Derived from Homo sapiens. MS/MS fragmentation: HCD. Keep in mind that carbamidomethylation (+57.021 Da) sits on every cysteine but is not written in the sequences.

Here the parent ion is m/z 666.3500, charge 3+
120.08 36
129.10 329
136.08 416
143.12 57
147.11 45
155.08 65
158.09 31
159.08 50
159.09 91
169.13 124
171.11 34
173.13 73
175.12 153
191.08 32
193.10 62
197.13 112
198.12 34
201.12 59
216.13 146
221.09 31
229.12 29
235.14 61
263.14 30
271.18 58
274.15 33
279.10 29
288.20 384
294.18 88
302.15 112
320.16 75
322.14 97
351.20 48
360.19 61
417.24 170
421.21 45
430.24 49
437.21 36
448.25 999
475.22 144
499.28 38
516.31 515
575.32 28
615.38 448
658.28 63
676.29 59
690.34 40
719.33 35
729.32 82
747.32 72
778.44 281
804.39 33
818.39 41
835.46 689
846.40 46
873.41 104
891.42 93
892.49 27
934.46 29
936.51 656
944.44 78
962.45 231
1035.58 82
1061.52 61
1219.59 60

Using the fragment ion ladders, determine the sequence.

Converting the precursor at m/z 666.3500 (3+) to neutral mass gives 1996.028 Da.

Take water plus a proton (19.018) as the start and read the y series from the C-terminus:
y1 175.12: +156.10 = R
y2 288.20: +113.08 = L/I
y3 417.24: +129.04 = E
y4 516.31: +99.07 = V
y5 615.38: +99.07 = V
y6 778.44: +163.06 = Y
y7 835.46: +57.02 = G
y8 936.51: +101.05 = T
y9 1035.58: +99.07 = V
Gap from the last y ion to MH+: 961.46 = a gap, not read here

b series, N-terminal residue first, counted from a proton (1.007):
b2 216.13: +215.12 = perhaps K + S (order unknown)
b? 575.32: +359.19 = a gap, not read here
b? 690.34: +115.02 = D
b? 804.39: +114.05 = a mass that would fit N, or G + G
b? 891.42: +87.03 = S
b? 962.45: +71.03 = A
b? 1061.52: +99.07 = V
b? 1219.59: +158.07 = perhaps A + S, or G + T (order unknown)

The steps fix [215.12][359.19]D[114.05]SAVTGYVVELR, where a mass stands for residues that they leave open. L stands for leucine or isoleucine, which have the same mass.

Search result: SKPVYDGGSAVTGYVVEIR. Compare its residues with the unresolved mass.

SK weighs 215.127, for the gap of 215.12.
PVY weighs 359.185, for the gap of 359.19.
GG weighs 114.043, for the gap of 114.05.
Peptide mass: 1996.027 Da (calculated).

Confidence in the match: 98%
Peak annotations: 175.12 y1+, 288.20 y2+, 417.24 y3+, 516.31 y4+, 615.38 y5+, 778.44 y6+, 835.46 y7+, 936.51 y8+, 1035.58 y9+, 216.13 b2+, 575.32 b5+, 690.34 b6+, 804.39 b8+, 891.42 b9+, 962.45 b10+, 1061.52 b11+, 1219.59 b13+, 158.09 y1-NH3+, 271.18 y2-NH3+, 499.28 y4-NH3+, 198.12 b2-H2O+, 873.41 b9-H2O+, 437.21 b9-H2O++, 944.44 b10-H2O+, 934.46 a10+, 143.12 int AV-CO, 159.08 int SA, 169.13 int PV-CO, 171.11 int AV, 173.13 int VT-CO, 193.10 int GY-CO, 197.13 int PV, 201.12 int VT, 221.09 int GY, 229.12 int VE, 235.14 int VY-CO, 263.14 int VY, 279.10 int YD, 320.16 int GYV, 322.14 int TGY, 360.19 int PVY, 421.21 int VTGY, 475.22 int PVYD, 136.08 immonium Y